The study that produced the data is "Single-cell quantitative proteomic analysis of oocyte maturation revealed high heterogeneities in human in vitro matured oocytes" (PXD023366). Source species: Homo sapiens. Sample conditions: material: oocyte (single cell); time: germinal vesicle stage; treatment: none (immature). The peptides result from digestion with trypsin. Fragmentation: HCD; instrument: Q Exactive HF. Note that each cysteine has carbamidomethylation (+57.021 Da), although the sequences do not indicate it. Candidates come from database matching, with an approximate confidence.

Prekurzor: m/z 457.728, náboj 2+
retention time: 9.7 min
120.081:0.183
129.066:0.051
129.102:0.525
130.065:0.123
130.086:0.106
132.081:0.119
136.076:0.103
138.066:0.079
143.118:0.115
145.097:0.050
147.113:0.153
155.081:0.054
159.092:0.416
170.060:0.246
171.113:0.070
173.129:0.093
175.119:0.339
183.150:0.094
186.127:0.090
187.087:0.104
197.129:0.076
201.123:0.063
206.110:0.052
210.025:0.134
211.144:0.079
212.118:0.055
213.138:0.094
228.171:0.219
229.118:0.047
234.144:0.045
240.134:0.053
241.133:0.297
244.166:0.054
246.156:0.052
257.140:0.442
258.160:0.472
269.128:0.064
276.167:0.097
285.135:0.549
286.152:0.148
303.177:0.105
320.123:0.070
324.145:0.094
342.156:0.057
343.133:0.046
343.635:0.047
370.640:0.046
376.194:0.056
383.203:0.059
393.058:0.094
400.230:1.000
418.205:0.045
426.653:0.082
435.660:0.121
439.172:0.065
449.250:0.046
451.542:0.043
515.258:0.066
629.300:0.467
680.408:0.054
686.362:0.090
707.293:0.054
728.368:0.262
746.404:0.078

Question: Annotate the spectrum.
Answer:
y1 +R	175.119
y2 +Q	303.177
y3 +P	400.230
y4 +D	515.258
y5 +N	629.300
y6 +V	728.368
b2 +WV	286.152
y3-NH3	383.203
a2	258.160
imm(W)	159.092

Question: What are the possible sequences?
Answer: WVNDPQR (prob. 0.99)

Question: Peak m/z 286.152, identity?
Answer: For m/z 286.152, the assignment is b2: the first 2 residues (WV), charge 1+.

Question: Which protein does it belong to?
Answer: Golgi phosphoprotein 3-like (GOLPH3L, Q9H4A5), residues 211 to 217.

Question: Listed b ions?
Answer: b2.